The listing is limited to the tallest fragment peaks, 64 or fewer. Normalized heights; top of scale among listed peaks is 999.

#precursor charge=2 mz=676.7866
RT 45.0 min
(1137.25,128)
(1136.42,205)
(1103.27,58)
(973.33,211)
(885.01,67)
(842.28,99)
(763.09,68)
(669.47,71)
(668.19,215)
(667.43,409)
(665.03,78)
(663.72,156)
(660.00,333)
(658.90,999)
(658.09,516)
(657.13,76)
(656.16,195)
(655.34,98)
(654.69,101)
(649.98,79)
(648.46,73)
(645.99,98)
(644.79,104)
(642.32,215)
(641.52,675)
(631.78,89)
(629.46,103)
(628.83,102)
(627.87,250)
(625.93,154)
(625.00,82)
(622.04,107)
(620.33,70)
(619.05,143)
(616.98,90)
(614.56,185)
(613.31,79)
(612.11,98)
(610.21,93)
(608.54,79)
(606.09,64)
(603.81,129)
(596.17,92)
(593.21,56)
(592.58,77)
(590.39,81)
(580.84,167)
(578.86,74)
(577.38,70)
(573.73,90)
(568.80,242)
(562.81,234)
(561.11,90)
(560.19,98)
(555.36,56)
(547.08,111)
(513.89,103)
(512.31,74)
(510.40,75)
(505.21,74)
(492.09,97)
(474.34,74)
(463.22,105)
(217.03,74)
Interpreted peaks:
217.03,b2
463.22,y5
568.80,y10(2+)
667.43,p-H2O(2+)
842.28,y8
973.33,y9
1136.42,y10
1137.25,y10+i
Match: SEYMDTYSASAK
ID confidence: 90%
Close rivals: none found
Modified residues: none
Formula: C57H85N13O23S
Theoretical neutral mass: 1351.5602 Da
Observed mass: 1351.559 Da
Order not shown by the fragments: S1-E2, D5-Y7, S8-K12

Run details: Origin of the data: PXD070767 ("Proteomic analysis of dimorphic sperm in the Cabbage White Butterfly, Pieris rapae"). The sample originates from Pieris rapae rapae. Sample details: health: wild-caught adult male. The enzyme used for digestion was trypsin. Instrument: Orbitrap Fusion Lumos (fragmentation by CID). Low-resolution MS/MS; allow 0.5 m/z on fragment masses.